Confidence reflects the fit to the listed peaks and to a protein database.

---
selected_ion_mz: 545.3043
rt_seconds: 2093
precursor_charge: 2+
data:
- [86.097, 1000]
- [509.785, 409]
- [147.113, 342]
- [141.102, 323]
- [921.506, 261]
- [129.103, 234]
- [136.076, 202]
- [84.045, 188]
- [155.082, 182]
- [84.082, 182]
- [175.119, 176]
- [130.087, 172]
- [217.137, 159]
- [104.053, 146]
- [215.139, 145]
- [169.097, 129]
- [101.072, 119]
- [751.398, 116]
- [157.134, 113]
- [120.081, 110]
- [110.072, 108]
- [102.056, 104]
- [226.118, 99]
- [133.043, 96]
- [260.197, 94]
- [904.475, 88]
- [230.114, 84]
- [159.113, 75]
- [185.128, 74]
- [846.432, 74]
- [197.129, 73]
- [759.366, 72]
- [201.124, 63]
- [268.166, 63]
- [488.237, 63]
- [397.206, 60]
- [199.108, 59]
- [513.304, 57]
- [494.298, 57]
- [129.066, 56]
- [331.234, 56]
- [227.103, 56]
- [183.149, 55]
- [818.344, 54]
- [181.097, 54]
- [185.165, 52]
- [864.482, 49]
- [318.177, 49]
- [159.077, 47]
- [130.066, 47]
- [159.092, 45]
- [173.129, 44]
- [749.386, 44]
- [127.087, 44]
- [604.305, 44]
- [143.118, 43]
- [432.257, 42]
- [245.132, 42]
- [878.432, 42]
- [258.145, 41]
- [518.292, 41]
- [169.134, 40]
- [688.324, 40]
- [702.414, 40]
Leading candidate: APGLEQYAIK
Assignment confidence: 99%
Mods: none | Monoisotopic mass: 1088.5866 Da | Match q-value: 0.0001 | Precursor neutral mass: 1088.594 Da | Order taken from the database: E5-Q6
Peaks accounted for: [(86.10, "Imm-L/I"), (509.79, "y9(2+)"), (147.11, "y1"), (141.10, "a2"), (921.51, "y8"), (129.10, "y1-H2O"), (136.08, "Imm-Y"), (84.05, "Imm-E-H2O"), (155.08, "internal PG"), (84.08, "Imm-K-NH3"), (130.09, "y1-NH3"), (169.10, "b2"), (101.07, "Imm-Q"), (751.40, "y6"), (157.13, "internal AI-CO"), (102.06, "Imm-E"), (226.12, "b3"), (260.20, "y2"), (904.48, "y8-NH3"), (185.13, "internal AI"), (759.37, "b7"), (268.17, "internal PGL"), (397.21, "internal PGLE"), (494.30, "y4"), (331.23, "y3"), (864.48, "y7"), (127.09, "internal PG-CO")]

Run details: Proteolytic enzyme: trypsin. Ion dissociation was performed by HCD.